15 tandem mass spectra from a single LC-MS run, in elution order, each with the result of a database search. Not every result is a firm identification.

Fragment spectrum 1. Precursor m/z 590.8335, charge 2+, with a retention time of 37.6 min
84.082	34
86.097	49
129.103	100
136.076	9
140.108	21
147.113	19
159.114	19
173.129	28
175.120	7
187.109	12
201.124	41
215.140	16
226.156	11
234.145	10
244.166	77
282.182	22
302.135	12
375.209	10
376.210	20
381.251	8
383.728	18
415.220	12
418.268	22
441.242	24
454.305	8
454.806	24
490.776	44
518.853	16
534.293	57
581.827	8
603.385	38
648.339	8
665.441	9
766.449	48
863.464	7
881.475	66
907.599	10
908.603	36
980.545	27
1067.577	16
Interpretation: LSVDYGKK[Propionyl]SK (prob. 85%)
Elemental formula: C53H89N13O17 | Matched intensity: 73% | Backbone bonds with an ion: 8 of 9 | Measured neutral mass: 1179.652 Da | Order not fixed by the main ion series: G6-K7
Ion assignments: 84.082 -> Imm-K-NH3; 86.097 -> Imm-L/I; 129.103 -> y1-H2O; 136.076 -> Imm-Y; 147.113 -> y1; 159.114 -> SV-CO internal; 173.129 -> a2; 187.109 -> SV internal; 201.124 -> b2; 234.145 -> y2; 282.182 -> b3-H2O; 302.135 -> SVD internal; 383.728 -> y6^2+; 415.220 -> b4; 418.268 -> y3; 441.242 -> y7^2+; 490.776 -> y8^2+; 534.293 -> y9^2+; 581.827 -> precursor-H2O^2+; 603.385 -> y5; 766.449 -> y6; 863.464 -> y7-H2O; 881.475 -> y7; 980.545 -> y8; 1067.577 -> y9

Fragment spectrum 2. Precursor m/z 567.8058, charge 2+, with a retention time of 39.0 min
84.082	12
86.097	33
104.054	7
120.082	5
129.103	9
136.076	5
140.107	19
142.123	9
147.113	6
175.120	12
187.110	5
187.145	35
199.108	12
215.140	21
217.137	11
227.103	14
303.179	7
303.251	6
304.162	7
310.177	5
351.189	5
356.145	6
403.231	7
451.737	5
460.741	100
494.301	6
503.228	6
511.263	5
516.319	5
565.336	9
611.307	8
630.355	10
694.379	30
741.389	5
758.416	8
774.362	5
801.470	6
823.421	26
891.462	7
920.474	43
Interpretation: ITPEEAK[Propionyl]YK (prob. 90%)
Elemental formula: C52H83N11O17 | Matched intensity: 72% | Backbone bonds with an ion: 8 of 8 | Measured neutral mass: 1133.597 Da | Order not fixed by the main ion series: none
Ion assignments: 84.082 -> Imm-K-NH3; 86.097 -> Imm-L/I; 129.103 -> y1-H2O; 136.076 -> Imm-Y; 147.113 -> y1; 187.145 -> a2; 199.108 -> TP internal; 215.140 -> b2; 227.103 -> PE internal; 310.177 -> y2; 356.145 -> PEE internal; 451.737 -> y7-H2O^2+; 460.741 -> y7^2+; 494.301 -> y3; 511.263 -> y8^2+; 565.336 -> y4; 611.307 -> PEEAK[Propionyl] internal; 694.379 -> y5; 823.421 -> y6; 920.474 -> y7

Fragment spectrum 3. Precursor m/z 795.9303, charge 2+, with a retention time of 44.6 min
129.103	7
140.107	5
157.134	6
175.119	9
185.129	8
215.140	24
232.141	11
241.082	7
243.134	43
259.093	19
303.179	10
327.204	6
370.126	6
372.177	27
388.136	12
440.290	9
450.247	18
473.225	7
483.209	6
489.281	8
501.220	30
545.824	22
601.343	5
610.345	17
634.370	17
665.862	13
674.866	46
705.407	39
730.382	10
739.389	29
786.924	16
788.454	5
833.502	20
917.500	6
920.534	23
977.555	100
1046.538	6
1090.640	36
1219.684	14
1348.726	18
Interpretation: IEEELGSKAK[Propionyl]FAGR (prob. 90%)
Elemental formula: C70H115N19O23 | Matched intensity: 92% | Backbone bonds with an ion: 13 of 13 | Measured neutral mass: 1589.846 Da | Order not fixed by the main ion series: none
Ion assignments: 175.119 -> y1; 215.140 -> a2; 232.141 -> y2; 241.082 -> EE-H2O internal; 243.134 -> b2; 259.093 -> EE internal; 303.179 -> y3; 370.126 -> EEE-H2O internal; 372.177 -> b3; 388.136 -> EEE internal; 450.247 -> y4; 473.225 -> a4; 483.209 -> b4-H2O; 489.281 -> y9^2+; 501.220 -> b4; 545.824 -> y10^2+; 601.343 -> y11-H2O^2+; 610.345 -> y11^2+; 634.370 -> y5; 665.862 -> y12-H2O^2+; 674.866 -> y12^2+; 705.407 -> y6; 730.382 -> y13-H2O^2+; 739.389 -> y13^2+; 786.924 -> precursor-H2O^2+; 833.502 -> y7; 920.534 -> y8; 977.555 -> y9; 1090.640 -> y10; 1219.684 -> y11; 1348.726 -> y12

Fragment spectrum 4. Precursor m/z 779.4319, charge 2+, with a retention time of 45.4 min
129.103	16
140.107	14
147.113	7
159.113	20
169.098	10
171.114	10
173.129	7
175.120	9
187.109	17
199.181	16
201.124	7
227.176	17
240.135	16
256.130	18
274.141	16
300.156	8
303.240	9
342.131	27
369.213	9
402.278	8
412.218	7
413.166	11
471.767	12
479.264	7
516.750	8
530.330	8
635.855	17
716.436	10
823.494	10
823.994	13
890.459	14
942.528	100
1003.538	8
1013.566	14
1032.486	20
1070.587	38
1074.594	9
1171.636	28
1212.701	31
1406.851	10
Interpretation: SVSLTGAPESVQK[Propionyl]AK (prob. 90%)
Elemental formula: C67H116N18O24 | Matched intensity: 53% | Backbone bonds with an ion: 10 of 14 | Measured neutral mass: 1556.849 Da | Order not fixed by the main ion series: S1-V2, P8-E9, S10-V11, K13-A14
Ion assignments: 129.103 -> y1-H2O; 147.113 -> y1; 159.113 -> a2; 169.098 -> b2-H2O; 187.109 -> b2; 201.124 -> y2-NH3; 256.130 -> b3-H2O; 274.141 -> b3; 369.213 -> b4-H2O; 402.278 -> y3; 471.767 -> y8^2+; 530.330 -> y4; 716.436 -> y6; 942.528 -> y8; 1013.566 -> y9; 1070.587 -> y10; 1171.636 -> y11

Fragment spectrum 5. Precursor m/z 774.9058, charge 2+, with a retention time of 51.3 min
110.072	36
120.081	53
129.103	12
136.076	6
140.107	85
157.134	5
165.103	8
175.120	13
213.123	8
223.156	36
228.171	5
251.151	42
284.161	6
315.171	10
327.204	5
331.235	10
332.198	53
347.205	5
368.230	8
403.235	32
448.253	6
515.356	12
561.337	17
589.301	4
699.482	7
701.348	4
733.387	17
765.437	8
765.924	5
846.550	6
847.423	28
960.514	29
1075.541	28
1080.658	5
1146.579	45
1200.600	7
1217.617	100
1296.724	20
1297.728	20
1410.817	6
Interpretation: FK[Propionyl]AADLNGDLTATR (prob. 90%)
Elemental formula: C67H109N19O23 | Matched intensity: 56% | Backbone bonds with an ion: 10 of 13 | Measured neutral mass: 1547.797 Da | Order not fixed by the main ion series: F1-K2, G8-D9, A12-T13
Ion assignments: 120.081 -> Imm-F; 175.120 -> y1; 315.171 -> b2-NH3; 327.204 -> K[Propionyl]AA internal; 332.198 -> b2; 347.205 -> y3; 403.235 -> b3; 448.253 -> y4; 561.337 -> y5; 589.301 -> b5; 733.387 -> y7; 847.423 -> y8; 960.514 -> y9; 1075.541 -> y10; 1146.579 -> y11; 1200.600 -> y12-NH3; 1217.617 -> y12

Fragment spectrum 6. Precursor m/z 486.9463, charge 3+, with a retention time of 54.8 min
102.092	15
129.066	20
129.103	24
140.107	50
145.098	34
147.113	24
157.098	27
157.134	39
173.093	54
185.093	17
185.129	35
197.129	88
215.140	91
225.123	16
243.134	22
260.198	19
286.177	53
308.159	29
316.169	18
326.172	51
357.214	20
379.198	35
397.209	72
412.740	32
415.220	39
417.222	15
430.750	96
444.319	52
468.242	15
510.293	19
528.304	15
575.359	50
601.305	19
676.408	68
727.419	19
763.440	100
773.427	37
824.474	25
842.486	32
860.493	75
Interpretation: EITALAPSTMK[Propionyl]IK (prob. 90%)
Elemental formula: C65H115N15O20S | Matched intensity: 76% | Backbone bonds with an ion: 10 of 12 | Measured neutral mass: 1457.817 Da | Order not fixed by the main ion series: E1-I2, T3-A4
Ion assignments: 129.103 -> y1-H2O; 145.098 -> TA-CO internal; 147.113 -> y1; 157.098 -> PS-CO internal; 157.134 -> AL-CO internal; 173.093 -> TA internal; 185.093 -> PS internal; 185.129 -> AL internal; 215.140 -> a2; 225.123 -> b2-H2O; 243.134 -> b2; 260.198 -> y2; 286.177 -> ITA internal; 316.169 -> MK[Propionyl] internal; 326.172 -> b3-H2O; 357.214 -> TALA internal; 397.209 -> b4-H2O; 415.220 -> b4; 430.750 -> y7^2+; 444.319 -> y3; 510.293 -> b5-H2O; 528.304 -> b5; 575.359 -> y4; 601.305 -> PSTMK[Propionyl] internal; 676.408 -> y5; 763.440 -> y6; 842.486 -> y7-H2O; 860.493 -> y7

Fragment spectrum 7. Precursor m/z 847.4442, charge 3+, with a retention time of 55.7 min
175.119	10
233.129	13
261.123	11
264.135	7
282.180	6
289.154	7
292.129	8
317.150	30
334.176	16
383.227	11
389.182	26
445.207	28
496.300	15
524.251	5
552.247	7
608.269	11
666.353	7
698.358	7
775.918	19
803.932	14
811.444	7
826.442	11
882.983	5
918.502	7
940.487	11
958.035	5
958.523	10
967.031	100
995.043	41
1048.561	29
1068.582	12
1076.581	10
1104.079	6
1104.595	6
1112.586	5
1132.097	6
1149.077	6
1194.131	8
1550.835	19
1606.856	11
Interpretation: unknown
Measured neutral mass: 2539.311 Da

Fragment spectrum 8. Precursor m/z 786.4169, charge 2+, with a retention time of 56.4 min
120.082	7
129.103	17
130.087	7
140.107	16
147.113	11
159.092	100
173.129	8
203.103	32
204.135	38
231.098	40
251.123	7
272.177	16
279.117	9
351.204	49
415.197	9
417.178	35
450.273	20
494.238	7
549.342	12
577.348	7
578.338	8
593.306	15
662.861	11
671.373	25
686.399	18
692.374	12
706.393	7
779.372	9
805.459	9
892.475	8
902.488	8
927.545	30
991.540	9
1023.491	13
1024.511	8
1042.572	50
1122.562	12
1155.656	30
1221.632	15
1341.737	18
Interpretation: TEWLDGK[Propionyl]HVVFGK (prob. 90%)
Elemental formula: C74H110N18O20 | Matched intensity: 80% | Backbone bonds with an ion: 10 of 12 | Measured neutral mass: 1570.819 Da | Order not fixed by the main ion series: T1-E2, G6-K7
Ion assignments: 120.082 -> Imm-F; 129.103 -> y1-H2O; 130.087 -> y1-NH3; 147.113 -> y1; 159.092 -> Imm-W; 203.103 -> a2; 204.135 -> y2; 231.098 -> b2; 351.204 -> y3; 415.197 -> WLD internal; 417.178 -> b3; 450.273 -> y4; 494.238 -> DGK[Propionyl]H internal; 549.342 -> y5; 662.861 -> y11-NH3^2+; 671.373 -> y11^2+; 686.399 -> y6; 927.545 -> y8; 1023.491 -> b8; 1042.572 -> y9; 1122.562 -> b9; 1155.656 -> y10; 1221.632 -> b10; 1341.737 -> y11

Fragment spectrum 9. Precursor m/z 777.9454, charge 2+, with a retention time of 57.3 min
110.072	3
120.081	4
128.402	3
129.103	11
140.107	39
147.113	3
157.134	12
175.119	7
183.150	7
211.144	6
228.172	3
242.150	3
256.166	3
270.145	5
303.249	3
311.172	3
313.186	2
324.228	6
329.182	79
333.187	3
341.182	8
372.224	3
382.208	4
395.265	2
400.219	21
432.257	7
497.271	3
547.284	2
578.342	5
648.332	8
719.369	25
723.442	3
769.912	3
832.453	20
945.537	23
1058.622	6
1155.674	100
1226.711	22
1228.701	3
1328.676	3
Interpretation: SGK[Propionyl]APILIATDVASR (prob. 90%)
Elemental formula: C68H119N19O22 | Matched intensity: 79% | Backbone bonds with an ion: 11 of 14 | Measured neutral mass: 1553.876 Da | Order not fixed by the main ion series: S1-K3, A13-S14
Ion assignments: 175.119 -> y1; 183.150 -> PI-CO internal; 211.144 -> PI internal; 228.172 -> K[Propionyl]A-CO internal; 242.150 -> GK[Propionyl] internal; 256.166 -> K[Propionyl]A internal; 311.172 -> b3-H2O; 313.186 -> GK[Propionyl]A internal; 324.228 -> PIL internal; 329.182 -> b3; 333.187 -> y3; 372.224 -> a4; 382.208 -> b4-H2O; 395.265 -> APIL internal; 400.219 -> b4; 432.257 -> y4; 497.271 -> b5; 547.284 -> y5; 578.342 -> y11^2+; 648.332 -> y6; 719.369 -> y7; 723.442 -> b7; 832.453 -> y8; 945.537 -> y9; 1058.622 -> y10; 1155.674 -> y11; 1226.711 -> y12

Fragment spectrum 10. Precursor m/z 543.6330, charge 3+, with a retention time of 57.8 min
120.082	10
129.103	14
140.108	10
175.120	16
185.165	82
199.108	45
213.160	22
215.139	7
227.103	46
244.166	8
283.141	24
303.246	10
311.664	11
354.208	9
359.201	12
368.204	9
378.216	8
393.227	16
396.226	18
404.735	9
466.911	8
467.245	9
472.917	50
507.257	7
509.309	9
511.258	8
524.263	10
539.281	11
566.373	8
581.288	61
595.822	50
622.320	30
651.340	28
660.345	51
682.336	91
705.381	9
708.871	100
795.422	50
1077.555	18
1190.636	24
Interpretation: VIPELN[Ammonia-loss]GKLTGMAFR (prob. 75%)
Measured neutral mass: 1627.877 Da
Ion assignments: 120.082 -> Imm-F; 175.120 -> y1; 185.165 -> a2; 199.108 -> PE-CO internal; 213.160 -> b2; 215.139 -> LT internal; 227.103 -> PE internal; 283.141 -> N[Ammonia-loss]GK internal; 393.227 -> y3; 396.226 -> LN[Ammonia-loss]GK internal; 472.917 -> y13^3+; 524.263 -> y4; 539.281 -> y10^2+; 581.288 -> y5; 595.822 -> y11^2+; 622.320 -> PELN[Ammonia-loss]GK internal; 651.340 -> y12-H2O^2+; 660.345 -> y12^2+; 682.336 -> y6; 708.871 -> y13^2+; 795.422 -> y7; 1077.555 -> y10; 1190.636 -> y11

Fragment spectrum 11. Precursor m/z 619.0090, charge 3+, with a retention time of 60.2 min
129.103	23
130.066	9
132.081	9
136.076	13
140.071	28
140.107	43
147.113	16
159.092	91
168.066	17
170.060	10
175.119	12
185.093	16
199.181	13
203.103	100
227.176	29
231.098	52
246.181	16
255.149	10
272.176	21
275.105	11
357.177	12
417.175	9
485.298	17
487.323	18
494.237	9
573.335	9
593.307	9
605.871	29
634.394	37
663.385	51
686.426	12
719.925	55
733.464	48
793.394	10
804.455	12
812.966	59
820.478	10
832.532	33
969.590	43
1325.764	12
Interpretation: TEWLDGK[Propionyl]HVVFGK[Propionyl]VK (prob. 90%)
Elemental formula: C88H135N21O23 | Matched intensity: 72% | Backbone bonds with an ion: 11 of 14 | Measured neutral mass: 1854.005 Da | Order not fixed by the main ion series: T1-E2, G6-K7, G12-K13
Ion assignments: 129.103 -> y1-H2O; 147.113 -> y1; 159.092 -> Imm-W; 203.103 -> a2; 231.098 -> b2; 246.181 -> y2; 357.177 -> DGK[Propionyl] internal; 417.175 -> b3; 485.298 -> y8^2+; 487.323 -> y4; 494.237 -> DGK[Propionyl]H internal; 605.871 -> y10^2+; 634.394 -> y5; 663.385 -> y11^2+; 719.925 -> y12^2+; 733.464 -> y6; 804.455 -> y13-NH3^2+; 812.966 -> y13^2+; 832.532 -> y7; 969.590 -> y8; 1325.764 -> y11

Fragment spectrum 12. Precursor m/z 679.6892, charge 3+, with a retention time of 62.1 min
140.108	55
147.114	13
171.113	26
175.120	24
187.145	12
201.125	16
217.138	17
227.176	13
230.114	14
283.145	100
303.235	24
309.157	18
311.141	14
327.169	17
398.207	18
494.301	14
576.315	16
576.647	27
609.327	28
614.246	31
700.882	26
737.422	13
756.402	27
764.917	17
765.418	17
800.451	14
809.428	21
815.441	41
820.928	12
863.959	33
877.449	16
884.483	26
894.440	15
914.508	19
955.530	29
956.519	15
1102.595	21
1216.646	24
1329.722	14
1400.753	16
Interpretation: YFPTQALNFAFKDK[Propionyl]YK (prob. 90%)
Elemental formula: C100H141N21O25 | Matched intensity: 64% | Backbone bonds with an ion: 13 of 15 | Measured neutral mass: 2036.046 Da | Order not fixed by the main ion series: Y1-F2, K14-Y15
Ion assignments: 147.114 -> y1; 230.114 -> TQ internal; 283.145 -> a2; 309.157 -> PTQ-H2O internal; 311.141 -> b2; 327.169 -> PTQ internal; 398.207 -> PTQA internal; 494.301 -> y3; 576.315 -> y14^3+; 576.647 -> y14^3+ isotope; 609.327 -> y4; 700.882 -> y11^2+; 737.422 -> y5; 756.402 -> y12-NH3^2+; 764.917 -> y12^2+; 765.418 -> y12^2+ isotope; 815.441 -> y13^2+; 863.959 -> y14^2+; 884.483 -> y6; 955.530 -> y7; 1102.595 -> y8; 1216.646 -> y9; 1329.722 -> y10; 1400.753 -> y11

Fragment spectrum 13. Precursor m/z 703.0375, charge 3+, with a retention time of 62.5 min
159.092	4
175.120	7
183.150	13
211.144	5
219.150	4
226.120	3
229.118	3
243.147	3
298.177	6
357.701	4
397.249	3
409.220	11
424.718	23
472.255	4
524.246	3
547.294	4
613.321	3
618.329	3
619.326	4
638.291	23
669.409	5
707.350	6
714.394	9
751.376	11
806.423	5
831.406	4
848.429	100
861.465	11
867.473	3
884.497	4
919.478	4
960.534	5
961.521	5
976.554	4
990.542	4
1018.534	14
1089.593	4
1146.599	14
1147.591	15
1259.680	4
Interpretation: NKTWK[Propionyl]FVEGLPINDFSR (prob. 90%)
Elemental formula: C98H147N25O27 | Matched intensity: 79% | Backbone bonds with an ion: 12 of 16 | Measured neutral mass: 2106.091 Da | Order not fixed by the main ion series: N1-K2, T3-K5, F15-S16
Ion assignments: 159.092 -> Imm-W; 175.120 -> y1; 183.150 -> LP-CO internal; 211.144 -> LP internal; 226.120 -> b2-NH3; 229.118 -> VE internal; 243.147 -> b2; 357.701 -> b5^2+; 409.220 -> y3; 424.718 -> y7^2+; 472.255 -> b7-NH3^2+; 524.246 -> y4; 619.326 -> TWK[Propionyl]F internal; 638.291 -> y5; 714.394 -> b5; 751.376 -> y6; 831.406 -> y7-NH3; 848.429 -> y7; 861.465 -> b6; 960.534 -> b7; 961.521 -> y8; 1018.534 -> y9; 1146.599 -> b9; 1259.680 -> b10

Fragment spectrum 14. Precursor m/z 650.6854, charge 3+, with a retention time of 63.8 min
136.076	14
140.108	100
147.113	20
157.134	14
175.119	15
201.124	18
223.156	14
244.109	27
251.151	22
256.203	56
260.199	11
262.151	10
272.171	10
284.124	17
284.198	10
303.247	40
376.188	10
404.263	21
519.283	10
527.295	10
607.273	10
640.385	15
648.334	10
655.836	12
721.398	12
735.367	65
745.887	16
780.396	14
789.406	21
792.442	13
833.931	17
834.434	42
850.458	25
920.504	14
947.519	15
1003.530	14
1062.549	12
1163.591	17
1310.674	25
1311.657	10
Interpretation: [Propionyl]-KVGWIFTDLVSEDTRK (prob. 55%) or K[Propionyl]VGWIFTDLVSEDTRK (prob. 35%)
The doubt is over which residue is modified.
Measured neutral mass: 1949.034 Da
Ion assignments under the best match: 147.113 -> y1; 157.134 -> a1; 244.109 -> GW internal; 256.203 -> a2; 284.198 -> b2; 404.263 -> y3; 527.295 -> b4; 640.385 -> b5; 648.334 -> y5; 655.836 -> y11^2+; 735.367 -> y6; 833.931 -> y14^2+; 834.434 -> y7; 947.519 -> y8; 1003.530 -> b8; 1062.549 -> y9; 1163.591 -> y10; 1310.674 -> y11

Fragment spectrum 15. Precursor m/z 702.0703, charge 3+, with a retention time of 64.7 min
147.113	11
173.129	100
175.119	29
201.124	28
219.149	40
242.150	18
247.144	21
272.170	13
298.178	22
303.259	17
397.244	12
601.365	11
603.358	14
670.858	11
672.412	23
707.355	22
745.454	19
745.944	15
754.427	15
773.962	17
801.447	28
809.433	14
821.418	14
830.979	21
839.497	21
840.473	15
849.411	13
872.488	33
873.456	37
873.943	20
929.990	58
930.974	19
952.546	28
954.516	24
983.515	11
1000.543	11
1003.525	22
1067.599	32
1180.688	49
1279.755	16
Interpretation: TVSGVNGPLVILDHVK[Propionyl]FPR (prob. 90%)
Elemental formula: C97H158N26O26 | Matched intensity: 44% | Backbone bonds with an ion: 12 of 18 | Measured neutral mass: 2103.189 Da | Order not fixed by the main ion series: T1-V2, S3-V5, P8-L9, H14-V15, K16-F17
Ion assignments: 173.129 -> a2; 175.119 -> y1; 201.124 -> b2; 272.170 -> y2; 603.358 -> y4; 745.454 -> y12^2+; 773.962 -> y13^2+; 830.979 -> y14^2+; 839.497 -> y6; 952.546 -> y17^2+; 954.516 -> y7; 1067.599 -> y8; 1180.688 -> y9; 1279.755 -> y10

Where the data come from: The sample comes from Homo sapiens. Sample details: strain: U2OS; material: cells (histone gel bands from total extract). The peptides come from proteins digested with trypsin. Acquisition details: instrument Q Exactive HF, fragmentation HCD.